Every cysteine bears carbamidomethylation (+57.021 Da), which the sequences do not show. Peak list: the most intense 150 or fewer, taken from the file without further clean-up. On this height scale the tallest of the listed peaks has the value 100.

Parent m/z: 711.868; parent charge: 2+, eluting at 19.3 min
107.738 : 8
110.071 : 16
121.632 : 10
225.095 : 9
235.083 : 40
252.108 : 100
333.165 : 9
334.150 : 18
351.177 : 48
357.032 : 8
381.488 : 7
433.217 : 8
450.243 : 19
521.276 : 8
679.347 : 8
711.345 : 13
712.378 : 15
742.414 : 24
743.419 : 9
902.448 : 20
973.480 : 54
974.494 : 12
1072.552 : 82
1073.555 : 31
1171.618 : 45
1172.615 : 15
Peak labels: y7 (742.41) | y8 +C (902.45) | y9 +A (973.48) | y10 +V (1072.55) | y11 +V (1171.62) | b2 +NH (252.11) | b3 +V (351.18) | b4 +V (450.24) | b5 +A (521.28) | b2-NH3 (235.08) | b3-H2O (333.17) | b3-NH3 (334.15) | b4-NH3 (433.22) | immonium H (110.07) | y7 isotope (743.42) | y10 isotope (1073.56) | y11 isotope (1172.62)
Candidates:
#1 NHVVACPTAANLR [strong]
Calculated monoisotopic mass: 1421.7198 Da | Matched intensity: 86% | Backbone bonds with an ion: 5 of 12 | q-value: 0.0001 | Measured neutral mass: 1421.721 Da | Order not fixed by the main ion series: N1-H2, P7-R13

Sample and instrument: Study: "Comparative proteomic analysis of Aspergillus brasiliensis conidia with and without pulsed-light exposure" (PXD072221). Sample: Aspergillus brasiliensis CBS 101740. The sample: strain: CBS 101740; material: conidia; treatment: untreated control; dose: 0 J/cm2. The digestion used trypsin. Acquired on Q Exactive HF.